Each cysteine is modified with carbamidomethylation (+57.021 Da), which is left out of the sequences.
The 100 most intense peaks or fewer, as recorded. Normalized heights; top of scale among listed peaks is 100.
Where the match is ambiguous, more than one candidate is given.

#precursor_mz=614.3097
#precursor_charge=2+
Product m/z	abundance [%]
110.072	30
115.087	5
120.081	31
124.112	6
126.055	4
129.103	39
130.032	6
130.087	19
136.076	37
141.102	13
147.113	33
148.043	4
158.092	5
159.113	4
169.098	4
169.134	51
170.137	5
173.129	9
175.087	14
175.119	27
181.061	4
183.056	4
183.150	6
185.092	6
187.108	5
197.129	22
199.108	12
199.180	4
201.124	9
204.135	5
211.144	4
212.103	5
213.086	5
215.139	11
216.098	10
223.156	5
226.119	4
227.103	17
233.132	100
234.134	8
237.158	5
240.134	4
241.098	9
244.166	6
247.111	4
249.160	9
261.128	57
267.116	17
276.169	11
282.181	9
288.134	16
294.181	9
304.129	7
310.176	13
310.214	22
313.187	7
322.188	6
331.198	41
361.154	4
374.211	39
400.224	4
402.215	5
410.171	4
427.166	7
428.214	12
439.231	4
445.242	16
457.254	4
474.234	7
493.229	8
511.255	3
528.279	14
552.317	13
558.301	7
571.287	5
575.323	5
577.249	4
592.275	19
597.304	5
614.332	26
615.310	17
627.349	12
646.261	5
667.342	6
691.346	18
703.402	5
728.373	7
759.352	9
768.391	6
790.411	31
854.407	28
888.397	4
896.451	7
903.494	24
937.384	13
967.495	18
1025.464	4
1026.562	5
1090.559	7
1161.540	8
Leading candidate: M[+15.9949]LLYVM[+15.9949]NPSK
Reliability: 99%
Lower-ranked matches: none
Bond coverage: 7 of 9
Neutral mass: 1226.605 Da
Order not fixed by the main ion series: M1-L2, P8-S9
Fragment assignments:
* 233.132 = a2
* 261.128 = b2
* 331.198 = y3
* 374.211 = b3
* 129.103 = y1-18
* 136.076 = Y immonium
* 147.113 = y1
* 790.411 = y7-64
* 854.407 = y7
* 903.494 = y8-64
* 197.129 = b2-64
* 310.214 = b3-64
* 592.275 = y5
* 130.087 = y1-17
* 691.346 = y6
* 967.495 = y8
* 445.242 = y4
* 528.279 = y5-64
* 428.214 = y4-17
* 627.349 = y6-64
* 234.134 = a2 isotope
* 313.187 = y3-18
* 361.154 = internal VM[+15.9949]N

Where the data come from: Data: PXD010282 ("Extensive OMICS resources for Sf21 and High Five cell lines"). Species in the dataset: Spodoptera frugiperda and Trichoplusia ni. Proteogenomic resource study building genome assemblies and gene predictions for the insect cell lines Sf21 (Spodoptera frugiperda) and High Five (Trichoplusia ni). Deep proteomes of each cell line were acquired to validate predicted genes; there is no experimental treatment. The sample: strain: Sf21; material: cells; extract: tryptic peptides, high pH reversed-phase prefractionated; method: MaxQuant Andromeda peak list, HCD FTMS. Digested with trypsin. The software merged each recognised isotope cluster into one peak at charge 1.